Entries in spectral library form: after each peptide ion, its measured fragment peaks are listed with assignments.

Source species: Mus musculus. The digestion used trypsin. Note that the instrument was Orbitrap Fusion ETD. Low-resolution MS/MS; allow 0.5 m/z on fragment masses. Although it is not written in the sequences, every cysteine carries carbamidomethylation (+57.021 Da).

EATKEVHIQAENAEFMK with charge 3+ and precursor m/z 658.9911
(425.16,10) = y3,
(432.21,11),
(433.17,12),
(455.19,16),
(456.15,20),
(472.94,23),
(518.42,11),
(530.23,8),
(541.19,8),
(545.39,9),
(559.06,13),
(581.25,12),
(590.84,20) = y10(2+),
(592.57,12),
(616.07,12),
(622.54,8),
(623.36,14),
(628.45,12),
(629.29,14),
(630.28,9),
(631.32,8),
(634.20,10),
(635.41,12),
(636.59,8),
(638.48,16),
(639.62,20),
(640.58,66),
(641.42,100),
(642.32,23),
(644.56,15),
(645.62,9),
(647.28,63),
(648.03,16),
(649.56,14),
(650.22,16),
(650.94,27),
(653.13,57) = precursor-H2O(3+),
(670.77,9),
(709.04,47) = y12(2+),
(709.98,15),
(737.41,8),
(739.29,10) = y6,
(740.35,11),
(764.42,9),
(767.37,8),
(773.11,17),
(773.79,11),
(777.38,22) = b7-H2O,
(778.35,13) = b7-H2O M+1,
(779.31,8),
(795.40,10) = b7,
(796.54,8),
(825.36,9),
(837.47,9) = y14(2+),
(850.43,9),
(868.25,13) = y7,
(888.09,18) = y15(2+),
(889.14,10),
(915.58,10),
(939.39,31) = y8,
(940.41,17) = y8 M+1,
(1033.40,12),
(1067.47,21) = y9,
(1068.36,15) = y9 M+1
Confidence in the match: very high

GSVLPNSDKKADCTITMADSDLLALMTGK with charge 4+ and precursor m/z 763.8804
(411.14,14),
(436.22,19) = y4,
(549.30,29) = y5,
(620.34,49) = y6,
(621.34,23) = y6 M+1,
(681.52,11),
(699.08,11),
(720.39,10),
(721.63,11),
(730.58,14),
(732.76,13),
(733.49,51) = y7,
(734.50,21) = y7 M+1,
(735.56,15),
(736.43,14),
(737.30,16) = b14(2+),
(742.03,31),
(742.92,15),
(745.46,11),
(746.83,12),
(748.63,11),
(752.73,19),
(774.35,17),
(776.15,13),
(794.21,16) = b15(2+) or y22-H2O(3+),
(805.97,13),
(811.81,23),
(812.58,29),
(819.02,17),
(820.20,10),
(829.61,19),
(835.68,60) = b24(3+) or b16-H2O(2+),
(836.51,16),
(837.94,93),
(838.59,100),
(844.63,13) = b16(2+),
(846.48,11) = y8,
(867.59,17),
(873.52,45) = b25(3+),
(874.24,16),
(875.78,45),
(876.46,12),
(894.16,12),
(899.95,13),
(910.08,17) = b17(2+),
(911.09,12),
(914.26,38),
(917.16,22),
(918.08,16),
(924.53,11),
(937.20,13),
(937.94,30),
(938.62,10),
(945.08,19),
(946.00,14),
(950.82,26),
(951.70,11),
(961.61,15) = y9,
(1003.20,19) = b19(2+),
(1104.25,64) = b21(2+),
(1105.18,41),
(1160.72,42) = b22(2+),
(1161.68,28),
(1252.89,14) = b24(2+)
Confidence in the match: very high